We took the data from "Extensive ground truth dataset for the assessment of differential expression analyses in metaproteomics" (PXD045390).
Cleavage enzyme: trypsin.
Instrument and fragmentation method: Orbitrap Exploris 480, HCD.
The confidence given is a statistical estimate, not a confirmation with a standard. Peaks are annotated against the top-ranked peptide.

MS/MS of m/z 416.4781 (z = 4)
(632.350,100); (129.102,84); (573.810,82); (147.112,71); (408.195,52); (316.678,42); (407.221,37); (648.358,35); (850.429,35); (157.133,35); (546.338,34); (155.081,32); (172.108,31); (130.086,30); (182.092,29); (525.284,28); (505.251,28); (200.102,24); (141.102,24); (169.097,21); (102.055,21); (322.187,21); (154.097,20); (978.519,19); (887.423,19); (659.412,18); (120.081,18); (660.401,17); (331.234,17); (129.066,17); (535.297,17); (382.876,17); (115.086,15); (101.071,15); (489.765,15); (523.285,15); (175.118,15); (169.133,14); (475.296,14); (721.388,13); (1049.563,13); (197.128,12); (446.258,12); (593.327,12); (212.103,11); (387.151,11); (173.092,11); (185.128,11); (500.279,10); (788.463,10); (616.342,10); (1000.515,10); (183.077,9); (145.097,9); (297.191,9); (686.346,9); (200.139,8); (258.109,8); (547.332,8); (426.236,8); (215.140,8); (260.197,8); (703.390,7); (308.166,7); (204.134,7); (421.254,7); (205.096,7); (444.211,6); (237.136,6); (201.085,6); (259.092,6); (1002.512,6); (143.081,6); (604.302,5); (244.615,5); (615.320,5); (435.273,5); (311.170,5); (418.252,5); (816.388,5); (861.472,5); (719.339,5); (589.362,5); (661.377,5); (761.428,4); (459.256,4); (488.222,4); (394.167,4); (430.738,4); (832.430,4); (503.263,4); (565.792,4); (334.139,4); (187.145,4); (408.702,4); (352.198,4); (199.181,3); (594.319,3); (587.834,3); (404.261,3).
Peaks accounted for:
ion	m/z
y1	147.112
y3	404.261
y4	475.296
y5	546.338
y6	659.412
y7	788.463
y8^2	459.256
y10^2	523.285
b2	237.136
b4	408.195
b5	505.251
y1-H2O	129.102
y1-NH3	130.086
b5-NH3	488.222
b5-NH3^2	244.615
imm E	102.055
Shortlist: {"VHGNPLGAEEIAATRK": "secure"}
Mods: none
Elemental formula: C71H119N23O23
Error: -1.0 ppm
Cleavages seen: 11 of 15
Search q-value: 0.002
Observed mass: 1661.883 Da
Order not shown by the fragments: V1-H2, G3-N4, G7-A8, T14-R15
Looks chimeric with: VPAKEQFDAIK [z=3] - b2 197.128, y2 260.197, y3 331.234, y4 446.258, y5 593.327, y6 721.388, y7 850.429, y8 978.519, y9 1049.563